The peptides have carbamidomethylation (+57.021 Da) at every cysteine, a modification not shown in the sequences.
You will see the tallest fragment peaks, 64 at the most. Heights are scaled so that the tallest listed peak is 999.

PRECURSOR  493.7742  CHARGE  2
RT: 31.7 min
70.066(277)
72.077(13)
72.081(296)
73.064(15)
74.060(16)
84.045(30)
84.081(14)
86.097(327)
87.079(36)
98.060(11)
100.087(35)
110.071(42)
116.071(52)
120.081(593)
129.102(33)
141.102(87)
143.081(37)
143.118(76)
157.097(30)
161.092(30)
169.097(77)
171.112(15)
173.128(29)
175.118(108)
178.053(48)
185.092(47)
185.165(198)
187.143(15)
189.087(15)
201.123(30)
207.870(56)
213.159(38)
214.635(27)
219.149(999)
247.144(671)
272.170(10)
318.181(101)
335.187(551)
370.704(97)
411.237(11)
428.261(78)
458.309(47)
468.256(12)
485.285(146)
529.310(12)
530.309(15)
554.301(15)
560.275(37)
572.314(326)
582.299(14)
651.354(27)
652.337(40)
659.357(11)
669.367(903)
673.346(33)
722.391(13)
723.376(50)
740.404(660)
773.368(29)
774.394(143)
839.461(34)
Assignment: FVAPSGPGVR
Est. probability: 99%
Modifications: none; Chemical formula: C45H71N13O12; Share of listed intensity explained: 81%; Bond coverage: 6 of 9; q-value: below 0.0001; Source protein: Biotin-dependent acyl-coenzyme A carboxylase alpha3 subunit (RAM_04760, A0A9R0U6B7); Location: 368-377; Taxon: Amycolatopsis mediterranei; Measured neutral mass: 985.534 Da
Identified fragments: 70.066 P immonium | 72.081 V immonium | 120.081 F immonium | 129.102 GV-CO internal | 141.102 AP-CO internal | 143.118 VA-CO internal | 157.097 GV internal | 169.097 AP internal | 171.112 VA internal | 175.118 y1 | 185.092 PS internal | 219.149 a2 | 247.144 b2 | 318.181 b3 | 335.187 y7++ | 370.704 y8++ | 411.237 y4-NH3 | 428.261 y4 | 468.256 y5-NH3 | 485.285 y5 | 554.301 y6-H2O | 572.314 y6 | 651.354 y7-H2O | 652.337 y7-NH3 | 669.367 y7 | 722.391 y8-H2O | 723.376 y8-NH3 | 740.404 y8

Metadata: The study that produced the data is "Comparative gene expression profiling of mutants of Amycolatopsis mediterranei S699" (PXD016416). Sample: Amycolatopsis mediterranei S699. The sample: material: cells. Protease for the digest: trypsin. MS/MS acquired on Q Exactive.